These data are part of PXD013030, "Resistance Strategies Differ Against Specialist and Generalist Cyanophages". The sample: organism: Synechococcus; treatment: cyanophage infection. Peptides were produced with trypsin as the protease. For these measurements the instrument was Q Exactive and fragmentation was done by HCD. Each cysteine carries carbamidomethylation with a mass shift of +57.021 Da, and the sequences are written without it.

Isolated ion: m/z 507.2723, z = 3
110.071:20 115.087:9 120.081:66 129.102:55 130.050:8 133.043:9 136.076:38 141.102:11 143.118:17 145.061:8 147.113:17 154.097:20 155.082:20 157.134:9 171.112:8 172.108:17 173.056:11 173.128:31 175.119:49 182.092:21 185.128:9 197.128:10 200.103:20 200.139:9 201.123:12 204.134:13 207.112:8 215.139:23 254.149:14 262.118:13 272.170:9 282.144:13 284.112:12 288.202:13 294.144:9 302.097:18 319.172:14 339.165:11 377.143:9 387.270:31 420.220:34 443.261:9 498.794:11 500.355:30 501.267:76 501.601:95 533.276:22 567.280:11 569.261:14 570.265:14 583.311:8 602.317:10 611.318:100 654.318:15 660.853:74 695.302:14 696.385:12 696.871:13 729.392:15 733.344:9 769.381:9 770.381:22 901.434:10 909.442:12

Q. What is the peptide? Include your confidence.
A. QAVGVRPSASFTSGR 0.99

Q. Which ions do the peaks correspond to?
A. 120.081 (Imm-F), 143.118 (int AV-CO), 145.061 (int SG), 171.112 (int AV), 172.108 (a2), 175.119 (y1), 182.092 (b2-H2O), 200.103 (b2), 282.144 (b3-NH3), 319.172 (y3), 339.165 (b4-NH3), 420.220 (y4), 501.267 (precursor-H2O+++), 501.601 (precursor-H2O+++ M+1), 533.276 (y10++), 602.317 (y12-H2O++), 611.318 (y12++), 654.318 (y6), 660.853 (y13++), 909.442 (y9)

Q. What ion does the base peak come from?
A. Ion y12++ is the peak at m/z 611.318: the last 12 residues (GVRPSASFTSGR), charge 2+.

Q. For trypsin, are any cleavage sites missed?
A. Zero missed sites.